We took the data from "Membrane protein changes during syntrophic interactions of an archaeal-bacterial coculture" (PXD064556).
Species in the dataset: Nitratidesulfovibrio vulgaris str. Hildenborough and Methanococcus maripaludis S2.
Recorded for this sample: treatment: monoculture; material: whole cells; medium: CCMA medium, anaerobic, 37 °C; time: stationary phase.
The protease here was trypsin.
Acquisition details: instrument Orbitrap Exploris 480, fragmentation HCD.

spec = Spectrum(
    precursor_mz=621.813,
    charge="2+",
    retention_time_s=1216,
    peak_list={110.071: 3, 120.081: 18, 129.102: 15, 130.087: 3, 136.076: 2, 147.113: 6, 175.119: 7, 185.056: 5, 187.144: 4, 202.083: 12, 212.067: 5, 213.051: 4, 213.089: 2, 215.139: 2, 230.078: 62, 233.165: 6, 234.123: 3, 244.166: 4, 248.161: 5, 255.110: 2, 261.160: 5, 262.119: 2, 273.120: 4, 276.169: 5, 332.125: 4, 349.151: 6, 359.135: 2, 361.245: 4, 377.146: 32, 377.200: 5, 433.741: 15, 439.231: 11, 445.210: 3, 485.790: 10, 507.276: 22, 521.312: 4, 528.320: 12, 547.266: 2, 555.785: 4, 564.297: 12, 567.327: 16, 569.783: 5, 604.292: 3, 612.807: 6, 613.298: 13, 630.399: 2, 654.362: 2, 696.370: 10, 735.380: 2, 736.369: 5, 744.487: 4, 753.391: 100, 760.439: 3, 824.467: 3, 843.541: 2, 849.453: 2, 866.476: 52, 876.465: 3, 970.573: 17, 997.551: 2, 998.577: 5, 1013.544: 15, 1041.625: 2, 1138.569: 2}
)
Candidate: DNFLGEKYTR
Probability: 99%
Modified residues: none
Elemental formula: C55H83N15O18
Explained intensity: 75%
Bonds covered: 9 of 9
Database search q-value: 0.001
Protein: Large ribosomal subunit protein uL6 (rpl6, Q6LXD7)
Observed mass: 1241.611 Da
Specificity: one end was not made by the enzyme
Order not fixed by the main ion series: none
Marked peaks:
ion	m/z
y1	175.119
y2	276.169
y3	439.231
y4	567.327
y5	696.370
y6	753.391
y6 2+	377.200
y7	866.476
y7 2+	433.741
y8	1013.544
y8 2+	507.276
y9 2+	564.297
b2	230.078
b3	377.146
y6-H2O	735.380
y6-NH3	736.369
y7-NH3	849.453
y9-NH3 2+	555.785
b2-H2O	212.067
b2-NH3	213.051
b3-H2O	359.135
a2	202.083
a3	349.151
prec-H2O 2+	612.807
prec-NH3 2+	613.298
internal-FL-CO	233.165
internal-NF-CO	234.123
internal-FL	261.160
internal-NF	262.119
immonium F	120.081
immonium Y	136.076